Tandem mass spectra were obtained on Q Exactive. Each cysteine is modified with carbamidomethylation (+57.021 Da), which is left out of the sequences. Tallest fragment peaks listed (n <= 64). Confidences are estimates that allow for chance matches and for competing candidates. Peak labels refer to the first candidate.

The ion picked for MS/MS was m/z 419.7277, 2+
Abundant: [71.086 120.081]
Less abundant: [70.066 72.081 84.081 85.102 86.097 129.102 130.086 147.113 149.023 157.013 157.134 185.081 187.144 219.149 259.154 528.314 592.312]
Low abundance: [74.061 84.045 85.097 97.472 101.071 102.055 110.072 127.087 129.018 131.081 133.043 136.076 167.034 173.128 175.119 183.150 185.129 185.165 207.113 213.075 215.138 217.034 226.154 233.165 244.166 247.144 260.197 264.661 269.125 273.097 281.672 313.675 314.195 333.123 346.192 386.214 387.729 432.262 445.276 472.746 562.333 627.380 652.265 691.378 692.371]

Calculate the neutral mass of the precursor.
Neutral mass = 2 × (m/z − 1.00728) = 837.441 Da.

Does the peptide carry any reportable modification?
Yes. To report: oxidation on M3.

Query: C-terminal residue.
Lysine (K).

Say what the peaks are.
y1 +K (147.11); y2 +L (260.20); y4 +GQ (445.28); y5 +M[+15.9949] (592.31); y6 +V (691.38); y6^2+ (346.19); b2 +FV (247.14); y1-H2O (129.10); y1-NH3 (130.09); y5-CH4SO (528.31); y6-CH4SO (627.38); y6-CH4SO^2+ (314.20); a2 (219.15); precursor-CH4SO^2+ (387.73); int. M[+15.9949]GQ (333.12); immonium V (72.08); immonium Q-NH3 (84.05); immonium K-NH3 (84.08); immonium L/I (86.10); immonium Q (101.07); immonium F (120.08); y6 13C (692.37)

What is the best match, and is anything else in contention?
  FVM[+15.9949]GQLK	secure, 99%

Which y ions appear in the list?
y1, y2, y4, y5 and y6.

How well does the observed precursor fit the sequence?
The mass error is -1.2 ppm, as the calculated m/z is 419.7282.

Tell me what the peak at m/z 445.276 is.
Peak m/z 445.276 -> y4: the last 4 residues (GQLK), charge 1+.